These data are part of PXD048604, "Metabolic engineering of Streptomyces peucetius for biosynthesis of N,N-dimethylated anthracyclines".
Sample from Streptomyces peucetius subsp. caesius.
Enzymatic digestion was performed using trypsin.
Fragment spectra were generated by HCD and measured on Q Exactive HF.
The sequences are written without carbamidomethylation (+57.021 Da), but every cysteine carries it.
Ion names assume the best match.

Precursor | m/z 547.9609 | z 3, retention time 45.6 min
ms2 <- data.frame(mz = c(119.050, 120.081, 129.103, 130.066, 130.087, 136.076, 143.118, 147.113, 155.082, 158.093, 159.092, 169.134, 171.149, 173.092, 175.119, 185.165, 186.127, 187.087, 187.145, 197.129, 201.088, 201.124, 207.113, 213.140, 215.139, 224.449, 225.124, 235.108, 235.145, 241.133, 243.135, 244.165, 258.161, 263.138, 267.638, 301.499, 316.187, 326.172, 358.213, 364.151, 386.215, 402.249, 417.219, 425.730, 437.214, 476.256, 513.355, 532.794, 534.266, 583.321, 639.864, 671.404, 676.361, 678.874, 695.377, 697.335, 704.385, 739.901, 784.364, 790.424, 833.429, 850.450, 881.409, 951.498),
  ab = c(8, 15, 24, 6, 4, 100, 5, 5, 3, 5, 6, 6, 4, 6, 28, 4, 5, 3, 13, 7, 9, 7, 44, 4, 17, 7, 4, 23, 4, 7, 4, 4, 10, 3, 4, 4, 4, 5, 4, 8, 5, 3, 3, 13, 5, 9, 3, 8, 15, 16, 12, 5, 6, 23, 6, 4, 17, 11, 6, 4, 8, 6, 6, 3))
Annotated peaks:
120.081: immonium F
136.076: immonium Y
158.093: y1-NH3+
173.092: AE-CO internal
175.119: y1+
187.145: LT-CO internal
197.129: LT-H2O internal
201.088: AE internal
207.113: a2+
215.139: LT internal
225.124: EL-H2O internal
235.108: b2+
243.135: EL internal
316.187: TIT internal
364.151: b3+
417.219: y7-NH3++
425.730: y7++
476.256: y8++
532.794: y9++
583.321: y10++
639.864: y11++
695.377: y12-H2O++
704.385: y12++
739.901: y13++
833.429: y7-NH3+
850.450: y7+
951.498: y8+
Shortlist:
1. YAELTITPFSSTRR - 0.99
Chemical formula: C73H116N20O23; Theoretical neutral mass: 1640.8522 Da; Share of listed intensity explained: 63%; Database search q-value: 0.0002; Measured neutral mass: 1640.861 Da; Residues the ladder does not order: P8-R13